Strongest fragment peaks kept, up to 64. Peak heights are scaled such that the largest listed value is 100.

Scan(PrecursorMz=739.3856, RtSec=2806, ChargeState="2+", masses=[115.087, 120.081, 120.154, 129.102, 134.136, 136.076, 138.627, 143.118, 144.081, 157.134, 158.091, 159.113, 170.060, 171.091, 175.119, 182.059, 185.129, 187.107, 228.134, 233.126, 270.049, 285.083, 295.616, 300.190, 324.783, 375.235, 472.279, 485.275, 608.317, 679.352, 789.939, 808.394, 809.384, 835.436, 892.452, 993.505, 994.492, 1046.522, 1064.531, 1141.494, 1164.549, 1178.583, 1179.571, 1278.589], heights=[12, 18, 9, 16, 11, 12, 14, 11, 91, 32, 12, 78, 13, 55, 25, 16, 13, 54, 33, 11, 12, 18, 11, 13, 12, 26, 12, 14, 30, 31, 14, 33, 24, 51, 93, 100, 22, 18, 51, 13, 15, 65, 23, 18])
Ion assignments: 993.505 is y9; 892.452 is y8; 159.113 is a2; 1178.583 is y11; 187.107 is b2; 835.436 is y7; 1064.531 is y10; 228.134 is IN internal; 375.235 is y3; 175.119 is y1; 120.081 is immonium F; 1046.522 is y10-H2O; 485.275 is b5; 300.190 is b3; 158.091 is y1-NH3
Likeliest peptide: SVINATGPFTDSIR
Confidence in the match: 99%
PTMs: none
Formula: C64H104N18O22
Monoisotopic mass: 1476.7573 Da
Mass error: -0.4 ppm
Share of listed intensity explained: 52%
Backbone bonds with an ion: 8 of 13
Taxon: Diaphorina citri
Measured neutral mass: 1476.757 Da

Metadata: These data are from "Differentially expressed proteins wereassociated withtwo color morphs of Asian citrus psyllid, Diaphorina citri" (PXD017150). organism=Diaphorina citri. The digesting enzyme was trypsin. Tandem mass spectra were obtained on Q Exactive.